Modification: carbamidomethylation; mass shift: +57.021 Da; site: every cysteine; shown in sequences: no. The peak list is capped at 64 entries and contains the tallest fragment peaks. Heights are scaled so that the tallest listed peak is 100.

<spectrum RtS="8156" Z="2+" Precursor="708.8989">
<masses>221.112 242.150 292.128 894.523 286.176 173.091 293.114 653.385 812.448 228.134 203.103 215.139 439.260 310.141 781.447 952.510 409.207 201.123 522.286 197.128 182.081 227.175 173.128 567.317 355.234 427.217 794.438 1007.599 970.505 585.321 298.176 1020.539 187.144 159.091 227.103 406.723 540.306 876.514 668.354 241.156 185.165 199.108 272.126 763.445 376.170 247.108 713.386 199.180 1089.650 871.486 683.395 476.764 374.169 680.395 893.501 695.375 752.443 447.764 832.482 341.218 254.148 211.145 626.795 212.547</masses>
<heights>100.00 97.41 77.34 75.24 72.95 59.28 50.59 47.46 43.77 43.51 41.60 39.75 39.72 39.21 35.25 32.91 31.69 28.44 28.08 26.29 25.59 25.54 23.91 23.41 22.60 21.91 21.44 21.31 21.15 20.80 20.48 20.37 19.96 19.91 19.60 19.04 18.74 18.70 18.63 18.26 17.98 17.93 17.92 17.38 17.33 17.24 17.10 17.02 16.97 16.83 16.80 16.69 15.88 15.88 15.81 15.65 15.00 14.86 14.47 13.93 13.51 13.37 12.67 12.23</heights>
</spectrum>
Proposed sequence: TALLDAAGVASLLTT [99%]
Modified residues: none
Formula: C62H109N15O22
Precursor error: -2.8 ppm
Cleavages seen: 7 of 14
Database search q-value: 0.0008
Termini: one end was not made by the enzyme
Order not shown by the fragments: T1-A2, L4-A6, A7-G8, A10-S11
Labelled peaks:
173.09: b2
203.10: y2-H2O
221.11: y2
228.13: int(AGV)
286.18: b3
567.32: b6-H2O
585.32: b6
695.38: b8-H2O
713.39: b8
794.44: b9-H2O
812.45: b9
832.48: y9
952.51: b11-H2O
970.51: b11

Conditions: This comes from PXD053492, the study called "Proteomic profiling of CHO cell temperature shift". Sample origin: Cricetulus griseus. Experimental condition: strain: CHO-K1 (monoclonal antibody producing); material: cells; medium: SFM-II; treatment: temperature shift to 31 °C. Enzymatic digestion was performed using trypsin. The fragmentation method was HCD, and the measurements were made on Orbitrap Eclipse.